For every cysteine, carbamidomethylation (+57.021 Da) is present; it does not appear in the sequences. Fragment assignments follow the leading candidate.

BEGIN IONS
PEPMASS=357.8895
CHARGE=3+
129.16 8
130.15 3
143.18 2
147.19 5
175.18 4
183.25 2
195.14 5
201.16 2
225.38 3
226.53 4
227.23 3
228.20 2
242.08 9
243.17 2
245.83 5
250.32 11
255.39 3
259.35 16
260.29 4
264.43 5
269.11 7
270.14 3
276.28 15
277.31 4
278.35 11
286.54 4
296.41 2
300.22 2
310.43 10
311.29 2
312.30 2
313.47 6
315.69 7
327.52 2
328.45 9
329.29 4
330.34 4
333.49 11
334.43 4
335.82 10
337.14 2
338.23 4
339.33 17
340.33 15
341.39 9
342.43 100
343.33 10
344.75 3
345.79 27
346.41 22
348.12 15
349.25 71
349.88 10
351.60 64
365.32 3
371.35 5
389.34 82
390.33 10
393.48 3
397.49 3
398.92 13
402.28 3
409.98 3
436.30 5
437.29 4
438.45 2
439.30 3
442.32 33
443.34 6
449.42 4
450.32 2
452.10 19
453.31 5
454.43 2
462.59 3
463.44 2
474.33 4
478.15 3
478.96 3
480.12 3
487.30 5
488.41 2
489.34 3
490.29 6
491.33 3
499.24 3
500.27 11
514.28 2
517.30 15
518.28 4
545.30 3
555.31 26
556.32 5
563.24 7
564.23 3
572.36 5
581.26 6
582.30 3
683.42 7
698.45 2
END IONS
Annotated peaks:
- y1, 175.18
- y2, 276.28
- y3, 389.34
- y4, 517.30
- y4 2+, 259.35
- b2, 242.08
- b4, 442.32
- b5, 555.31
- b5 2+, 278.35
- b6, 683.42
- b6 2+, 342.43
- b7 2+, 398.92
- y4-H2O 2+, 250.32
- b6-H2O 2+, 333.49
- y3 iso1, 390.33
- b4 iso1, 443.34
- y4 iso1, 518.28
- b5 iso1, 556.32
Matches:
* KIAEIQLTR - 0.99
Modifications: none
Theoretical neutral mass: 1070.6448 Da
Bond coverage: 6 of 8
Precursor neutral mass: 1070.647 Da

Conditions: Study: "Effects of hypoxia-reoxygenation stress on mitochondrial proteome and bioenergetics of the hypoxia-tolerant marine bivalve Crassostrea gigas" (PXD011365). The sample under study is from Magallana gigas. Sample details: material: gill mitochondria; extract: phosphoprotein-enriched mitochondrial proteins. The peptides result from digestion with trypsin. Fragments were measured at unit resolution, so match them within 0.5 m/z.